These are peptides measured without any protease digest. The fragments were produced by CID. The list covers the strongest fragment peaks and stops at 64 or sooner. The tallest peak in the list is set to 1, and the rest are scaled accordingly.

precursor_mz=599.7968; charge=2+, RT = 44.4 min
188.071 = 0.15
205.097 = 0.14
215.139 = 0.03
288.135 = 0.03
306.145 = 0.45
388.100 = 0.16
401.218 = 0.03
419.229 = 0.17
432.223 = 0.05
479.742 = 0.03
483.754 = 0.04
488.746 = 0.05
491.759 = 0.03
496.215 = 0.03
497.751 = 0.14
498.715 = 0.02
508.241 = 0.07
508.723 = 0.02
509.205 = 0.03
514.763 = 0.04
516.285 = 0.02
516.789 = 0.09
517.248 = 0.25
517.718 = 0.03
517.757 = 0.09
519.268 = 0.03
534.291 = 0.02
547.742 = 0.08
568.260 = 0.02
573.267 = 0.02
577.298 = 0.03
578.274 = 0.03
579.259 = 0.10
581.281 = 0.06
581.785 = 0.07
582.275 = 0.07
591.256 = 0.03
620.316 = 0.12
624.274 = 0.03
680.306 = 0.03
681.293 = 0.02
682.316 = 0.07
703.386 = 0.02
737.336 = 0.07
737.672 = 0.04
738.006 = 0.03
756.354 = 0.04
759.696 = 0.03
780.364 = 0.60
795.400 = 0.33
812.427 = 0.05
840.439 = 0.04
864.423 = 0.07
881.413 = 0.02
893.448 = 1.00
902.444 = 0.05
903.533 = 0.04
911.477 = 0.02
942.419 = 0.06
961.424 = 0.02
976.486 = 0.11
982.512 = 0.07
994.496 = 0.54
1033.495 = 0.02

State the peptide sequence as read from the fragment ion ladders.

The uncharged mass of the precursor at m/z 599.7968 (2+) is 1197.579 Da.

y fragments, read from the C-terminus, starting with one water and one proton (19.018):
y1 205.097: +186.079 = W
y2 306.145: +101.048 = T
y3 419.229: +113.084 = L/I
y 840.439: +421.210 = a stretch that the mass alone does not identify
y 911.477: +71.038 = A
y 982.512: +71.035 = A
Delta (MH+ - last y): 216.07 = tentatively C + L/I, or D + T, or E + S, order unknown

The b ions, taken from the N-terminus, build up from a proton (1.007):
b 496.215: +495.208 = a stretch that the mass alone does not identify
b 624.274: +128.059 = Q
b 681.293: +57.019 = G
b 780.364: +99.071 = V
b 893.448: +113.084 = L/I
b 994.496: +101.048 = T
From the end of the b ladder to the whole peptide (MH+, less water): 186.08 = W

From b 496.215, y 840.439 and the neutral mass: 137.06 = H

The steps fix [216.07]AAHQGVLTW, where a mass stands for residues that they leave open. L is written for L/I.

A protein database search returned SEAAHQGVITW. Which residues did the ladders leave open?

216.07 = SE (calculated 216.075)
The whole peptide comes to 1197.578 Da, against 1197.579 measured.

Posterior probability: 0.99
Matched peaks: 205.097 -> y1 +W; 306.145 -> y2 +T; 419.229 -> y3 +I; 840.439 -> y7; 911.477 -> y8 +A; 982.512 -> y9 +A; 491.759 -> y9^2; 496.215 -> b5; 624.274 -> b6 +Q; 681.293 -> b7 +G; 780.364 -> b8 +V; 893.448 -> b9 +I; 994.496 -> b10 +T; 497.751 -> b10^2; 288.135 -> y2-H2O; 401.218 -> y3-H2O; 976.486 -> b10-H2O; 488.746 -> b10-H2O^2; 215.139 -> int(IT)
Probably co-isolated: RYAQTPANMF (2+, m/z 599.79): 519.268 -> b4; 579.259 -> y5; 620.316 -> b5; 680.306 -> y6; 902.444 -> b8; 1033.495 -> b9